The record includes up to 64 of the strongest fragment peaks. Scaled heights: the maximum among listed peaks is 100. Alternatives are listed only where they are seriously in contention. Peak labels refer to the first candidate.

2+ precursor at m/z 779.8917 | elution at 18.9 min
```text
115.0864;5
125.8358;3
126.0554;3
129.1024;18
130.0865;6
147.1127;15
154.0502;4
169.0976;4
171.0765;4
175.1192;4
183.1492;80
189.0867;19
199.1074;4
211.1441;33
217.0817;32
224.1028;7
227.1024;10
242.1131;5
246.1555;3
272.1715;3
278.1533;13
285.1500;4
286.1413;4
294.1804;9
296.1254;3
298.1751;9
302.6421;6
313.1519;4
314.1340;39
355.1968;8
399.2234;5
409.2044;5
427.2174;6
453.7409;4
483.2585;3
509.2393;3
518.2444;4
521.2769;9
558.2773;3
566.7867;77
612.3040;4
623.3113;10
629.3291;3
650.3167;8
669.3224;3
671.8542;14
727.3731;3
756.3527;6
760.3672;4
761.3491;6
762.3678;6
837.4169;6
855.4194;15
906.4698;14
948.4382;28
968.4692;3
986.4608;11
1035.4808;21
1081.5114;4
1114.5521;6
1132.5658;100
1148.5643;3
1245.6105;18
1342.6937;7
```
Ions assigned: 147.1127: y1, 278.1533: y2, 521.2769: y5, 650.3167: y6, 906.4698: y8, 453.7409: y8 2+, 1132.5658: y10, 566.7867: y10 2+, 1342.6937: y12, 671.8542: y12 2+, 217.0817: b2, 314.1340: b3, 427.2174: b4, 129.1024: y1-H2O, 130.0865: y1-NH3, 760.3672: y7-H2O, 761.3491: y7-NH3, 1114.5521: y10-H2O, 558.2773: y10-NH3 2+, 727.3731: y13-H2O 2+, 296.1254: b3-H2O, 409.2044: b4-H2O, 189.0867: a2, 286.1413: a3, 399.2234: a4, 183.1492: PI-CO internal, 199.1074: EP-CO internal, 211.1441: PI internal, 227.1024: EP internal, 355.1968: PEK internal, 483.2585: PEKQ internal, 669.3224: PEKQEG internal
Interpretation: SEPIPEKQEGSVMK [0.99]
Mods: none; Molecular formula: C66H111N17O24S; Theoretical neutral mass: 1557.7709 Da; Mass error: -1.3 ppm; Matched intensity: 72%; Bond coverage: 8 of 13; Order not shown by the fragments: S1-E2, P5-E6, K7-Q8, G10-V12

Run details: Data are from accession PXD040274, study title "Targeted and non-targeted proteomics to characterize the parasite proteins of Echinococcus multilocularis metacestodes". Origin (species): Echinococcus multilocularis. Proteolysis: trypsin. The method of fragmentation was HCD.